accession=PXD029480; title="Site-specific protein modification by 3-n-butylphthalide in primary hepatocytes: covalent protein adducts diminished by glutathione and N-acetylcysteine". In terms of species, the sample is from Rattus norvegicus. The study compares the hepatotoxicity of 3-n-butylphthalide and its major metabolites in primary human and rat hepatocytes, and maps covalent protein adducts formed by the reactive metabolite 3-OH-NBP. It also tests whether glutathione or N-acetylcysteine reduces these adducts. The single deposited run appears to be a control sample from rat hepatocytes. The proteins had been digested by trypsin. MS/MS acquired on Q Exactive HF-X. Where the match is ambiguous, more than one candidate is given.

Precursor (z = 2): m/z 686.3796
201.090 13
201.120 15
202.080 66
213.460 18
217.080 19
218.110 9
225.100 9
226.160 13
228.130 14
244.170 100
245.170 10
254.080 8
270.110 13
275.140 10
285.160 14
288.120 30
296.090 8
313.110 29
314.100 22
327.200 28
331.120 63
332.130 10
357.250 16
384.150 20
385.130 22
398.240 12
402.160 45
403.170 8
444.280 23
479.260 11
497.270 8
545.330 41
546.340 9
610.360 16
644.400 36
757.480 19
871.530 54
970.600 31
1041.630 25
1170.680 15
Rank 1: NSEAVNLVTSLPK - 99%
Modified residues: none
Molecular formula: C59H102N16O21
Calculated mass: 1370.7405 Da
Source protein: Large ribosomal subunit protein bL27m (Mrpl27, A6HI62)
Location: 110-122
Taxon: Rattus norvegicus
Precursor neutral mass: 1370.745 Da
Peak annotations:
b2	202.08
internal SE	217.08
y2	244.17
internal SEA-18	270.11
internal SEA	288.12
b3-18	313.11
b3-17	314.10
b3	331.12
y3	357.25
b4-18	384.15
b4-17	385.13
internal AVNL	398.24
b4	402.16
y4	444.28
y5	545.33
y6	644.40
y7	757.48
y8	871.53
y9	970.60
y10	1041.63
y11	1170.68